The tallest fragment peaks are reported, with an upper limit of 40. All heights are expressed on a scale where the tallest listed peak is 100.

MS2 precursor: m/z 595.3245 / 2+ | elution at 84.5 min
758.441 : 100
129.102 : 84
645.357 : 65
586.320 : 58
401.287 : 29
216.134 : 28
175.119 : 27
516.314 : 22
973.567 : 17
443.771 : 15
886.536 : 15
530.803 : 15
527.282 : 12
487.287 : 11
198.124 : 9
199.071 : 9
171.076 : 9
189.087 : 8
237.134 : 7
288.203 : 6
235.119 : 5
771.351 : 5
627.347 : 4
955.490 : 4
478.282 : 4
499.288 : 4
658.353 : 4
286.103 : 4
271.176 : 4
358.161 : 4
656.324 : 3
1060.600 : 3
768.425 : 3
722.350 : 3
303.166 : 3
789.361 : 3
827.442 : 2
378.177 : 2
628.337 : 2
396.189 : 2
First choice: SKVTEEDLLR (tentative) or SKVTEELDLR (speculative)
These differ by one swap of neighbours.
Precursor neutral mass: 1188.634 Da
Assigned peaks (top candidate): 175.119 y1, 288.203 y2, 401.287 y3, 516.314 y4, 645.357 y5, 216.134 b2, 789.361 b7, 271.176 y2-NH3, 499.288 y4-NH3, 627.347 y5-H2O, 198.124 b2-H2O, 527.282 b5-H2O, 656.324 b6-H2O, 771.351 b7-H2O, 586.320 precursor-H2O^2, 358.161 internal-EDL

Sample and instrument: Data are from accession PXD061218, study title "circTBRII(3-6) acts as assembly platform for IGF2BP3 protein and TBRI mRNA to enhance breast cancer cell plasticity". Source organism: Homo sapiens. Experimental condition: strain: MDA-MB-231; material: cell lysate; extract: RNA pull-down with biotinylated antisense probe, on-bead tryptic digest. The protease here was trypsin. The instrument was Orbitrap Exploris 480, and the fragmentation method was HCD.